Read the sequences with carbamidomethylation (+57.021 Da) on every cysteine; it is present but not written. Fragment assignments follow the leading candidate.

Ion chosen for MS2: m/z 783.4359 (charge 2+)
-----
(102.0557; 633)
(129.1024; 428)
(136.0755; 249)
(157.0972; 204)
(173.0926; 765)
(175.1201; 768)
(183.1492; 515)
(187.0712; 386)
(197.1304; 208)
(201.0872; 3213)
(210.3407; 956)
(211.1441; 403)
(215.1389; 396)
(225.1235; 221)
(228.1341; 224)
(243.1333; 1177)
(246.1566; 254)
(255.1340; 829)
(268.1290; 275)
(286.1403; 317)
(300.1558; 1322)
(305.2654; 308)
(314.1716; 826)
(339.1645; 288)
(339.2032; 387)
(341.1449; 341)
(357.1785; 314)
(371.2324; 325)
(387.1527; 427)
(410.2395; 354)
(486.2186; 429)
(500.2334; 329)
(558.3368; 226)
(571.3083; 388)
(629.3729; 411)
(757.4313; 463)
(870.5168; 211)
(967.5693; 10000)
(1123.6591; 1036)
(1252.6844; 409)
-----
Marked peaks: y1 at 175.1201, y2 at 246.1566, y5 at 558.3368, y6 at 629.3729, y7 at 757.4313, y8 at 870.5168, y9 at 967.5693, y11 at 1123.6591, b2 at 201.0872, b3 at 314.1716, b5 at 500.2334, a2 at 173.0926, int GV-CO at 129.1024, int GV at 157.0972, int PL-CO at 183.1492, int EG at 187.0712, int VP at 197.1304, int PL at 211.1441, int EI-CO at 215.1389, int EI-H2O at 225.1235, int EI at 243.1333, int EGV-H2O at 268.1290, int EGV at 286.1403, int IEG at 300.1558, int PLQ at 339.2032, int PLQA at 410.2395, imm E at 102.0557
Hits:
1. AEIEGVPLQAALQAR - 99%
Precursor mass error: -0.0 ppm | Share of listed intensity explained: 82% | Backbone bonds with an ion: 11 of 14 | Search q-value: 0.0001 | From protein: UvrABC system protein A (uvrA2, Q0K0W6) | Taxon: Cupriavidus necator | Precursor neutral mass: 1564.857 Da | Order taken from the database: A1-E2, A11-Q13

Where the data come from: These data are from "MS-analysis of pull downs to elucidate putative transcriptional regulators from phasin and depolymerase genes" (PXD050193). Sample origin: Cupriavidus necator H16. The proteins had been digested by trypsin. The instrument in this experiment was Q Exactive HF. Multiply charged fragments may be listed at their singly charged m/z, since the data were charge-deconvoluted.